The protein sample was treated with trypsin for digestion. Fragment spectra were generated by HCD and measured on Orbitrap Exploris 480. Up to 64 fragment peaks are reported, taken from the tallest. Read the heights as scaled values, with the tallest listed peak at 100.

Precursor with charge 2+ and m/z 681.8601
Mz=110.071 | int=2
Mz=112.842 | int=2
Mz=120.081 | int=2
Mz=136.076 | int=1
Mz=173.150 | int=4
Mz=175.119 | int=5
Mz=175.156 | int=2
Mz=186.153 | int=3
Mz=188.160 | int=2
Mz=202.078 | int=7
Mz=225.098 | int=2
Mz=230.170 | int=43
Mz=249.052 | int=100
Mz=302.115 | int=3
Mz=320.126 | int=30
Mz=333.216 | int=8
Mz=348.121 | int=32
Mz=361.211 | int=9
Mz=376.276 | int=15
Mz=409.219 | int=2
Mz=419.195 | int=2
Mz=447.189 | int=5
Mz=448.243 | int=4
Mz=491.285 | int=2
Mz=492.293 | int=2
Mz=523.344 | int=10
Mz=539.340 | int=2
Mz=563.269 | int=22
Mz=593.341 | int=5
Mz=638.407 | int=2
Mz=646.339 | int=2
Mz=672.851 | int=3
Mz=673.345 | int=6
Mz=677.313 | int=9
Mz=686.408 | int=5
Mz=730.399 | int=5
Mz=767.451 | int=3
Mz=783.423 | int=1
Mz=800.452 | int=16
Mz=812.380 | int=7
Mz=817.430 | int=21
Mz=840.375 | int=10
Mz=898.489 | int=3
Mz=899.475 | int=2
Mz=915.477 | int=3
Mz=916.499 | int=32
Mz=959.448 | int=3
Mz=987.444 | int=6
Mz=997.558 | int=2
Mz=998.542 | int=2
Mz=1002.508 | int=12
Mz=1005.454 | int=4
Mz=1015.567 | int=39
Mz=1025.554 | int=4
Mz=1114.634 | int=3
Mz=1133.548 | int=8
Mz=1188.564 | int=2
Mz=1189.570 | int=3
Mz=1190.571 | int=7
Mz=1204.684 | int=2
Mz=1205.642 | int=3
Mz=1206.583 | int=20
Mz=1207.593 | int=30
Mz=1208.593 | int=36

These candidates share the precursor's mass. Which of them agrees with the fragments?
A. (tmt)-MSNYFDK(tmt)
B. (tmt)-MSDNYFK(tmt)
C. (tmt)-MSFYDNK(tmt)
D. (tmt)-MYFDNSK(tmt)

B, peptide (tmt)-MSDNYFK(tmt).

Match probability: 99%
Explained peaks:
ion	m/z
F immonium	120.081
Y immonium	136.076
intact tag	230.170
a1+	333.216
b1+	361.211
y1+	376.276
b2+	448.243
y2+	523.344
b3+	563.269
prec-H2O++	672.851
prec-NH3++	673.345
b4+	677.313
y3+	686.408
y4-NH3+	783.423
y4+	800.452
a5+	812.380
b5+	840.375
y5+	915.477
a6+	959.448
b6+	987.444
y6+	1002.508